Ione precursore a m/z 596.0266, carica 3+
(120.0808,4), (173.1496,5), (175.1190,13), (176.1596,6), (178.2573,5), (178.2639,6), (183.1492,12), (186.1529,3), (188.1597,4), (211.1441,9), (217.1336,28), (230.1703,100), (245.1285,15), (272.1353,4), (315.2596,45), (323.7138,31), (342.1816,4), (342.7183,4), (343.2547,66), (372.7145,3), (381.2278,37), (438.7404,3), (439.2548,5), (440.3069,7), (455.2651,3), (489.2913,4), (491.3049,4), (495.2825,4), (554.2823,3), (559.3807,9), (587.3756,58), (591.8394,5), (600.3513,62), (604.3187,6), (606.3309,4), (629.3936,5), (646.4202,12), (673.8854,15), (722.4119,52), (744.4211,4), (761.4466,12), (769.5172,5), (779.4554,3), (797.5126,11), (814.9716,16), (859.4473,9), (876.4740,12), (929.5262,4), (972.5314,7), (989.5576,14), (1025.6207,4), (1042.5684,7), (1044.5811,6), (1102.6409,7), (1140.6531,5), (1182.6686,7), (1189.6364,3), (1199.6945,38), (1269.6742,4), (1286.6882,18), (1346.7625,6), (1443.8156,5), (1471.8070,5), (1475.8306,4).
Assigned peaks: 120.08 immonium F, 175.12 y(1), 183.15 internal PI-CO, 211.14 internal PI, 217.13 internal PF-CO, 230.17 cleaved tag, 245.13 internal PF, 272.14 y(2)-NH3, 315.26 a(1), 323.71 y(3)^2, 342.18 internal PFP, 343.25 b(1), 372.71 y(4)-NH3^2, 381.23 y(4)^2, 438.74 y(5)^2, 439.25 internal PIID, 440.31 b(2), 455.27 internal PFPI, 495.28 y(6)^2, 554.28 internal PIIDD, 559.38 a(3), 587.38 b(3), 591.84 y(8)-NH3^2, 600.35 y(8)^2, 629.39 y(3)-NH3, 646.42 y(3), 673.89 y(9)^2, 722.41 y(10)^2, 744.42 y(4)-NH3, 761.45 y(4), 769.52 a(5), 797.51 b(5), 859.45 y(5)-NH3, 876.47 y(5), 972.53 y(6)-NH3, 989.56 y(6), 1025.62 b(7), 1102.64 y(7), 1140.65 b(8), 1182.67 y(8)-NH3, 1199.69 y(8), 1346.76 y(9), 1443.82 y(10)
Best candidate: [TMT6plex]-LPFPIIDDK[TMT6plex]NR
Probability: 0.99
Modified residues: a TMT 6/10/11-plex tag on the N-terminus and a TMT 6/10/11-plex tag on K9 | Monoisotopic mass: 1785.0554 Da | Precursor mass error: +1.4 ppm | Bond coverage: 9 of 10 | Precursor neutral mass: 1785.058 Da

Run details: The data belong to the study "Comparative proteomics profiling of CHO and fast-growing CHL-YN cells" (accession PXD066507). Species: Cricetulus griseus. Conditions of this sample: tmt channels: CHO-K1-IgG cells, CHL-YN-IgG cells, lung tissue (triplicates); fraction: 23. Digestion was done with trypsin. Run on Orbitrap Fusion Lumos, fragmented with HCD.